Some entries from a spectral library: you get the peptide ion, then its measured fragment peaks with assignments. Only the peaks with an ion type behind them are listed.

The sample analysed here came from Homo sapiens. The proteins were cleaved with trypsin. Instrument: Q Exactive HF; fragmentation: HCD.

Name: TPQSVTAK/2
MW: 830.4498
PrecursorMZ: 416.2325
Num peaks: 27
70.07 432 immonium P
72.08 194 immonium V
74.06 202 a1+
84.04 107 immonium Q-NH3
84.08 151 immonium K-NH3
101.07 125 immonium Q
129.10 376 y1-H2O+
130.09 119 y1-NH3+
147.11 468 y1+
171.11 325 a2+
198.12 36 internal PQ-CO
199.11 90 b2+
218.15 69 y2+
226.12 108 internal PQ
308.18 70 y6-H2O++
319.20 104 y3+
356.71 34 y7-H2O++
357.20 118 y7-NH3++
365.71 999 y7++
407.23 46 prec-H2O++
418.27 34 y4+
495.26 37 b5-H2O+
505.30 233 y5+
615.35 35 y6-H2O+
616.33 112 y6-NH3+
633.36 190 y6+
730.41 75 y7+
Reliability: 99%